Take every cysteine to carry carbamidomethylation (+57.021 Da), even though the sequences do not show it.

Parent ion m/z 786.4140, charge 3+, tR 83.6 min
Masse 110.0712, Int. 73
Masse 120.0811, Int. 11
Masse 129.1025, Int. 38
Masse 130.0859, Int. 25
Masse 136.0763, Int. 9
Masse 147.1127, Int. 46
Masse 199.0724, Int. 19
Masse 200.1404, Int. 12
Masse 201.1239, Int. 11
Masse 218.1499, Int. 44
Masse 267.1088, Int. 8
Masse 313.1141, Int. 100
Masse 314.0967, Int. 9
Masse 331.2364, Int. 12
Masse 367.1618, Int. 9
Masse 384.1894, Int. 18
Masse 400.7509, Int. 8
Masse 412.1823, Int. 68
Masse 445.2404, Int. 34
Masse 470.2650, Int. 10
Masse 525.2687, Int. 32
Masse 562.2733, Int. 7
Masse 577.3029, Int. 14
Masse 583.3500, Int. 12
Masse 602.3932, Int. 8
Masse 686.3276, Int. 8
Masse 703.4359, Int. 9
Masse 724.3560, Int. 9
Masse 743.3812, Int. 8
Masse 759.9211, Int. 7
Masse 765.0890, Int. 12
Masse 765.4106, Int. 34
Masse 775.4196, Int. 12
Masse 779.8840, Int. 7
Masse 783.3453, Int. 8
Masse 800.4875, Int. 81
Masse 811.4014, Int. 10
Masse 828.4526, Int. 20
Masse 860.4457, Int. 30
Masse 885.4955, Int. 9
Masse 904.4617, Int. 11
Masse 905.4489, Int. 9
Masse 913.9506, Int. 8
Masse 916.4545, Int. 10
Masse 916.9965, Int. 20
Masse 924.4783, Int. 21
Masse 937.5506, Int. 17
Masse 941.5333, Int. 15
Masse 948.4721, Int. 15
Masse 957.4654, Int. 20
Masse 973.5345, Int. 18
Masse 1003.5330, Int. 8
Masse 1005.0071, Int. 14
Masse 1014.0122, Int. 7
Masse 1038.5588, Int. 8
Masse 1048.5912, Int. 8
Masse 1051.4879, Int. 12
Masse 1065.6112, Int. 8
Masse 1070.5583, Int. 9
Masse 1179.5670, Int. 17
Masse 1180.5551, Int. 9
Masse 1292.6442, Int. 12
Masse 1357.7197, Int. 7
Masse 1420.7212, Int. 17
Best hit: [Delta:H(2)C(2)]-DGNVLLHEM[Oxidation]QIQHPTASLIAK
Reliability: 80%
Not ruled out: [Delta:H(2)C(2)]-DGNVLLHEM[Oxidation]QIQHPTASIIAK, 5%
I/L variants: identical fragment masses.
Observed mass: 2356.220 Da
Annotation, assuming the first: y1 (147.1127), y2 (218.1499), y3 (331.2364), y6 (602.3932), y7 (703.4359), y8 (800.4875), y8²⁺ (400.7509), y9 (937.5506), y10 (1065.6112), y15²⁺ (860.4457), y16²⁺ (916.9965), y17²⁺ (973.5345), b2 (199.0724), b3 (313.1141), b4 (412.1823), b5 (525.2687), b7 (775.4196), b8 (904.4617), b9 (1051.4879), b10 (1179.5670), b11 (1292.6442), b16²⁺ (913.9506), b17²⁺ (957.4654), b18²⁺ (1014.0122), b19²⁺ (1070.5583), y1-H2O (129.1025), y1-NH3 (130.0859), y2-H2O (200.1404), y2-NH3 (201.1239), y10-NH3 (1048.5912), y15-CH4SO²⁺ (828.4526), y17-CH4SO²⁺ (941.5333), b16-NH3²⁺ (905.4489), b17-H2O²⁺ (948.4721), b18-H2O²⁺ (1005.0071), a4 (384.1894), precursor-CH4SO³⁺ (765.0890), internal HE (267.1088), internal PTASL (470.2650), internal PTASLI (583.3500), imm H (110.0712)

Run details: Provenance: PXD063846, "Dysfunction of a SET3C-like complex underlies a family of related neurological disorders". The origin of the sample is Mus musculus. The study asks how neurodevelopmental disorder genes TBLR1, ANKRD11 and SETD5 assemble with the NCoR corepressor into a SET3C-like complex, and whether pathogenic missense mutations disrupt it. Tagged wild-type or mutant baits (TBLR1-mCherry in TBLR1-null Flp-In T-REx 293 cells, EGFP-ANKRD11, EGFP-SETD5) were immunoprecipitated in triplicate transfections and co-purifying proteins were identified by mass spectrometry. Sample details: strain: Flp-In T-REx 293; material: cells; genotype: TBLR1 knockout; treatment: bait: wild-type TBLR1-mCherry. The proteins were cleaved with trypsin. Fragmentation was done with HCD.